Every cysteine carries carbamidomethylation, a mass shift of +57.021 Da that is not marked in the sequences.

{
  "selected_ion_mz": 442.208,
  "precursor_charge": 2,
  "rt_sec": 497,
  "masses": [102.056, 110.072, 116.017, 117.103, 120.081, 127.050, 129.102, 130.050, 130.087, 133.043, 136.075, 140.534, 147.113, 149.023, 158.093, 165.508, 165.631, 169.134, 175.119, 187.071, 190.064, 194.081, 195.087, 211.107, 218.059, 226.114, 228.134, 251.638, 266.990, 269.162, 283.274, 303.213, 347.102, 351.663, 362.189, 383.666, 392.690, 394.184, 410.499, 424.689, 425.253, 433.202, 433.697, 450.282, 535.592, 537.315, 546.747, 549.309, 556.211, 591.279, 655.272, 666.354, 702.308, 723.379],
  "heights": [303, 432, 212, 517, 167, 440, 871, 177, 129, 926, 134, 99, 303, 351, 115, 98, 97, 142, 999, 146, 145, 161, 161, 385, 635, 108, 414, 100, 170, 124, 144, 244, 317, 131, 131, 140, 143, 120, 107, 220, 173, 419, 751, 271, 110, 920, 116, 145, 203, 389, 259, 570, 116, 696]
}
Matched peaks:
175.119 → y1
303.213 → y2
450.282 → y3
537.315 → y4
269.162 → y4++
666.354 → y5
723.379 → y6
362.189 → y6++
218.059 → b2
347.102 → b3
158.093 → y1-NH3
133.043 → a1
190.064 → a2
433.202 → precursor-H2O++
433.697 → precursor-NH3++
187.071 → internal GE
102.056 → imm E
120.081 → imm F
ID: CGESFKR 0.99
Formula: C36H58N12O12S
Monoisotopic mass: 882.4018 Da
Explained intensity: 50%
Bonds covered: 6 of 6
Residues the ladder does not order: none

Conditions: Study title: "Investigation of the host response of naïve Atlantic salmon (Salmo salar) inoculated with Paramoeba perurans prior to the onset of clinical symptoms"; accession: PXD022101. Sampled organism(s): Salmo salar. Sample conditions: material: blood serum. Digestion enzyme: trypsin. The instrument was Q Exactive, and the fragmentation method was HCD.